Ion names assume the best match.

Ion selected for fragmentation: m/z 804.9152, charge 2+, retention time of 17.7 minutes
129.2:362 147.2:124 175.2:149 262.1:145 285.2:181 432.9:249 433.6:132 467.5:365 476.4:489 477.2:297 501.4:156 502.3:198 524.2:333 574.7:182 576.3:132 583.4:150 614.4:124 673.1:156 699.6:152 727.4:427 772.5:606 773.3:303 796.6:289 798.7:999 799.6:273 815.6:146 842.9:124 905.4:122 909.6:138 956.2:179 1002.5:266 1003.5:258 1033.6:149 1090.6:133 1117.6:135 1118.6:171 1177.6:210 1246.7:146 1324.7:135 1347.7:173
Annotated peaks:
| m/z | ion |
|---|---|
| 147.2 | y(1) |
| 262.1 | y(2) |
| 905.4 | y(8) |
| 1090.6 | y(10) |
| 1177.6 | y(11) |
| 1324.7 | y(12) |
| 285.2 | b(3) |
| 1347.7 | b(13) |
| 501.4 | b(5)-H2O |
| 502.3 | b(5)-NH3 |
| 129.2 | a(2) |
| 576.3 | y(5) or b(6) |
| 1033.6 | y(9) or b(10) |
Best hit: GVQFSGKDTIVSQDK (confident)
Modified residues: none
Calculated mass: 1607.8155 Da
Mass error: +0.2 ppm
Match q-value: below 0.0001
Observed mass: 1607.816 Da
Stretches of unproven order: G1-Q3, G6-K7, D8-Q13

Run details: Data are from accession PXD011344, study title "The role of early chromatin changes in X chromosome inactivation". The sample originates from Mus musculus. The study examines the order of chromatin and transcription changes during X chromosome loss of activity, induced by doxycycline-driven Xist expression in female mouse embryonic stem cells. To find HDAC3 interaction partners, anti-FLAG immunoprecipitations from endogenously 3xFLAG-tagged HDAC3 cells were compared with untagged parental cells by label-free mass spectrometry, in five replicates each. The sample: strain: TX1072 female embryonic stem cell line or derived clone; material: embryonic stem cell nuclear extract; extract: anti-FLAG immunoprecipitation, on-bead digest. Proteins were cut into peptides with trypsin. The instrument in this experiment was Orbitrap Fusion; ions were fragmented by HCD. The fragment scans are low resolution (about ±0.5 m/z).